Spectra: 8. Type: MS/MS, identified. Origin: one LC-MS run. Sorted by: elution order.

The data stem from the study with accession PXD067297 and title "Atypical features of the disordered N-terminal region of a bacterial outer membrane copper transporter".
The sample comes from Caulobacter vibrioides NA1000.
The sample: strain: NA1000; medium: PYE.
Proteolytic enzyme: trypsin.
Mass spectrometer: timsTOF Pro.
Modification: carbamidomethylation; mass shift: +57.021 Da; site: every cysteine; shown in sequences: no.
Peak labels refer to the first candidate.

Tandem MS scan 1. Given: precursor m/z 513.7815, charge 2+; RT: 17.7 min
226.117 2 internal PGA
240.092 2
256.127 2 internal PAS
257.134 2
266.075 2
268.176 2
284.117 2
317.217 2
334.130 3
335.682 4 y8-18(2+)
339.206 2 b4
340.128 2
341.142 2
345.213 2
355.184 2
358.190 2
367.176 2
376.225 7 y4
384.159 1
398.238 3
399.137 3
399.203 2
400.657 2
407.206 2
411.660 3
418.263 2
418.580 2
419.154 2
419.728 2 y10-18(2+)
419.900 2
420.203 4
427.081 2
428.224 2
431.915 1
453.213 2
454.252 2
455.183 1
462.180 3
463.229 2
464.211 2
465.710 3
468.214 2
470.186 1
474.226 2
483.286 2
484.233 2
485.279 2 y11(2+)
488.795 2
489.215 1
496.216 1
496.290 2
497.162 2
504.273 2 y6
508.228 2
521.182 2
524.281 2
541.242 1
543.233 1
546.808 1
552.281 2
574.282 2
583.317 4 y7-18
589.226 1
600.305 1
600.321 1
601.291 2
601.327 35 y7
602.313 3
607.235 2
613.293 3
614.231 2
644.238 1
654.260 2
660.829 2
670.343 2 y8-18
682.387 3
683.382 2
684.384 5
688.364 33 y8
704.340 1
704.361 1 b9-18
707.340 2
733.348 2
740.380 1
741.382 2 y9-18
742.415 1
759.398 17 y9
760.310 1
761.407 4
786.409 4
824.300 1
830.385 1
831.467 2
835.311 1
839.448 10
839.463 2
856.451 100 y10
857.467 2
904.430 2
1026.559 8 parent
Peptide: GLPASPGAATGK 99%
Precursor error: -2.1 ppm; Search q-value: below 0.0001; Species: Caulobacter vibrioides; Measured neutral mass: 1025.548 Da

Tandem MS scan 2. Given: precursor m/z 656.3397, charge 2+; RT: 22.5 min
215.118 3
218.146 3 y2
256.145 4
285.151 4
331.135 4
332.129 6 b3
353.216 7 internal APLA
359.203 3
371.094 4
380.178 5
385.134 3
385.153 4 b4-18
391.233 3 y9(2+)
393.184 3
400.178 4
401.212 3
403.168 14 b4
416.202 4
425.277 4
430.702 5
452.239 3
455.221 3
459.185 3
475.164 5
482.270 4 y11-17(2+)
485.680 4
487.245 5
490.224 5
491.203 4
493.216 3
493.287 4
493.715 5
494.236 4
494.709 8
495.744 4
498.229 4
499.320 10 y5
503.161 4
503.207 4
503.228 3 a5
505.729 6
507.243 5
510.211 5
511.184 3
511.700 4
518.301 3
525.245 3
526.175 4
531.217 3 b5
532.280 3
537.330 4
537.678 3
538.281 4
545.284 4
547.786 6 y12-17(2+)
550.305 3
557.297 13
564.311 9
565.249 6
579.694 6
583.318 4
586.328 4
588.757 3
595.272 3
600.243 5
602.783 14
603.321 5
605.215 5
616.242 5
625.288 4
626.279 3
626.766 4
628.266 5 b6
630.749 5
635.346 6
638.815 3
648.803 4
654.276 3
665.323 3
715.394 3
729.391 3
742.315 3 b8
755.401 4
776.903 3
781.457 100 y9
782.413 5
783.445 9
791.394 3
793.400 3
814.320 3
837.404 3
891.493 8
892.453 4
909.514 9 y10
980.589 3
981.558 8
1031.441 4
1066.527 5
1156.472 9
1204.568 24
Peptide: EAMAQPGGAPLAAK 99%
Precursor error: -0.3 ppm; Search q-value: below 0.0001; Species: Caulobacter vibrioides; Measured neutral mass: 1310.665 Da

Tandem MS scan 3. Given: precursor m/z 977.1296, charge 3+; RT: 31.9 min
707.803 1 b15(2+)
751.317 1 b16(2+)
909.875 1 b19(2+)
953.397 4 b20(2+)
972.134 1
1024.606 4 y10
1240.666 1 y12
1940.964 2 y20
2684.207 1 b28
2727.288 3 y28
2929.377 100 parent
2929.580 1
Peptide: SDPAHSAHEGPAGAESSTESPGLSPVLDVK 90%
Precursor error: -2.3 ppm; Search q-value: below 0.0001; Species: Caulobacter vibrioides; Measured neutral mass: 2928.367 Da

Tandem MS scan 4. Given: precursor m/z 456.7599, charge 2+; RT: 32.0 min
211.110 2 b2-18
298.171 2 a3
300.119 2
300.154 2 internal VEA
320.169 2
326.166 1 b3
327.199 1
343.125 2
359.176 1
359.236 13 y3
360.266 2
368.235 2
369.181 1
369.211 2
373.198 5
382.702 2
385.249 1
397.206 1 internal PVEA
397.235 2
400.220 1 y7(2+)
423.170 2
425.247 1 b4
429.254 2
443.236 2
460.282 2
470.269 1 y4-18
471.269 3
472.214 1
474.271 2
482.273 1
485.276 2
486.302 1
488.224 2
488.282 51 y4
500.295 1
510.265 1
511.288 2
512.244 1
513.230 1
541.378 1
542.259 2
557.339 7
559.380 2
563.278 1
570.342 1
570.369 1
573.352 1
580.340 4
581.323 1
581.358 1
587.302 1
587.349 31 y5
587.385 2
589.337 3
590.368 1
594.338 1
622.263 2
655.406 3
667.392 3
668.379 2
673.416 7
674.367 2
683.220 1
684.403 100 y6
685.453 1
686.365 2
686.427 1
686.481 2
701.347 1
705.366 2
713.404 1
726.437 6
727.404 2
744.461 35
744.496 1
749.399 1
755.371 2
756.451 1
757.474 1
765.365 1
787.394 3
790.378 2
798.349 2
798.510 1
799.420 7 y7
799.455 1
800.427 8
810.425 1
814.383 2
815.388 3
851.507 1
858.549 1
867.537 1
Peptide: LDPVEALR 98%
Precursor error: -2.6 ppm; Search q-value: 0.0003; Species: Caulobacter vibrioides; Measured neutral mass: 911.505 Da

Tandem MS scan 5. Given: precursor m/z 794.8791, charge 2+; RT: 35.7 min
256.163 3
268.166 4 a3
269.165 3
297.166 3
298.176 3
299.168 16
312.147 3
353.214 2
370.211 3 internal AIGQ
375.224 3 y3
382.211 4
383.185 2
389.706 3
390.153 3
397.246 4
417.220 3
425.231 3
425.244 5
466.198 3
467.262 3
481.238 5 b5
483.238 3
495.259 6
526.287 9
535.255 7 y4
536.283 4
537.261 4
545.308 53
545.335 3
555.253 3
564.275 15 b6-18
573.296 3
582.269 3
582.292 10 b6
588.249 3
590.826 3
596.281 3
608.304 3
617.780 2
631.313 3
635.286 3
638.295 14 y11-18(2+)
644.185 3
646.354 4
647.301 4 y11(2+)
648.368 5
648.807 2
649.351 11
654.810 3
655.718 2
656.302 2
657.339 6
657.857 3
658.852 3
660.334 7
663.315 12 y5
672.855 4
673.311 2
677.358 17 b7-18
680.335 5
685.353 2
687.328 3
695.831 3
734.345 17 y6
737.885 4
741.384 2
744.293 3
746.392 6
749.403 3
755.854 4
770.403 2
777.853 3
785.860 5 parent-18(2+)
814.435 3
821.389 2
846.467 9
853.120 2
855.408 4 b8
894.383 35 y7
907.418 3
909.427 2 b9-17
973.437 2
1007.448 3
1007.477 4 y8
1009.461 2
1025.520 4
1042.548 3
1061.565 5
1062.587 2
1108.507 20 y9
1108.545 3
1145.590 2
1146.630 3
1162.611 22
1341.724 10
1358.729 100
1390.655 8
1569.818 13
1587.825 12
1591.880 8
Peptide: [Gln->pyro-Glu]-QAIGQTICAQCLDK 99%
Precursor error: +3.2 ppm; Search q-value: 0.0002; Species: Caulobacter vibrioides; Measured neutral mass: 1587.744 Da
Likely also present: LDPVTNTVTTPPGFK/2 at m/z 793.92, with b5 526.287, y5 545.308, y6 646.354, b7 741.384, y8 846.467, b10 1042.548, y10 1061.565, y11 1162.611, y13 1358.729

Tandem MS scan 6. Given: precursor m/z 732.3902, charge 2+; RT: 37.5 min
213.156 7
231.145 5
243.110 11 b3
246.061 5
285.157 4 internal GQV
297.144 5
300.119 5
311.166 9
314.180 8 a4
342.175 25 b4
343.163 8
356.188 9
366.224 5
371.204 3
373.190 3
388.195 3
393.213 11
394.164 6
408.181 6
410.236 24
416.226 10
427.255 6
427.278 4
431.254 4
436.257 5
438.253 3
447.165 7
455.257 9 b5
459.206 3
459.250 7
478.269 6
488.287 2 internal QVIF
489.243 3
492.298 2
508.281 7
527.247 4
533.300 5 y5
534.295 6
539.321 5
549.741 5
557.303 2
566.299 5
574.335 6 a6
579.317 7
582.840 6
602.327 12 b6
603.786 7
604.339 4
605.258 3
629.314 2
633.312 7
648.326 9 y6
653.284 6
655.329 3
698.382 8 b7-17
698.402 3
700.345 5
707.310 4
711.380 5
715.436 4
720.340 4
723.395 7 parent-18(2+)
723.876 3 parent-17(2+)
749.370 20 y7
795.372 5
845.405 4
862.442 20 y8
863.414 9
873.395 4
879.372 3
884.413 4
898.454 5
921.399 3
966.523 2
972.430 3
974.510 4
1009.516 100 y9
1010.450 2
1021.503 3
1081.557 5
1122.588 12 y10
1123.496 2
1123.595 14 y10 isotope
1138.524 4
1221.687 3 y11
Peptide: GGQVIFITDTEGVK 99%
Precursor error: -0.6 ppm; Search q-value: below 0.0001; Species: Caulobacter vibrioides; Measured neutral mass: 1462.766 Da

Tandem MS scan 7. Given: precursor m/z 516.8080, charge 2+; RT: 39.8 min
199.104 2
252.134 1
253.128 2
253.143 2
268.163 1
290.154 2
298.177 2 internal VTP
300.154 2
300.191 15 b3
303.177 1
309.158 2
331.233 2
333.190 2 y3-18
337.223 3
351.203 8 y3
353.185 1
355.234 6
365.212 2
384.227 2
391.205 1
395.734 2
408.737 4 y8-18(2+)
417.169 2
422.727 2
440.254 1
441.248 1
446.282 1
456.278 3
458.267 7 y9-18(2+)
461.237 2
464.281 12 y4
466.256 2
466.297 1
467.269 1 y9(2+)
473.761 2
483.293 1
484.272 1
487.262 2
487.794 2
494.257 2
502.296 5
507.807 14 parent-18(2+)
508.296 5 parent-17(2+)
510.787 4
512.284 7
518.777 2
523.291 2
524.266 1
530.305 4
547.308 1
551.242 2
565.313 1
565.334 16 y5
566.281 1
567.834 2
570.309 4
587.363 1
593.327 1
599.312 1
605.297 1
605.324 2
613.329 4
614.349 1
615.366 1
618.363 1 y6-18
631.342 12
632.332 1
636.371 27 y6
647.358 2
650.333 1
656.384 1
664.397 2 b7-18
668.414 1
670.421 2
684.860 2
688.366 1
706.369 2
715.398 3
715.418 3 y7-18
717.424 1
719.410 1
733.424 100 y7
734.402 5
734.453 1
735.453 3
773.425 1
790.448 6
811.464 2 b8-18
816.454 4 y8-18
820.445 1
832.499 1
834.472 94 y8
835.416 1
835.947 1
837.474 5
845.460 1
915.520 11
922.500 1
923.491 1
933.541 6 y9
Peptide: VVTPATLFGK 99%
Precursor error: -0.1 ppm; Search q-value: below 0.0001; Species: Caulobacter vibrioides; Measured neutral mass: 1031.601 Da

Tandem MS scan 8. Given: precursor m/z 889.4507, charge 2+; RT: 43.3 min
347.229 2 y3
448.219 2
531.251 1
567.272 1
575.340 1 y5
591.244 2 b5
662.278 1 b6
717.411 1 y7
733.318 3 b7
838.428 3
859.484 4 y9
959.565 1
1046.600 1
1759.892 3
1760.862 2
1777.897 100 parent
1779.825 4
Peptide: TPNYDAASVAAAAEVLSK 90%
Precursor error: -1.4 ppm; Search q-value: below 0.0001; Species: Caulobacter vibrioides; Measured neutral mass: 1776.887 Da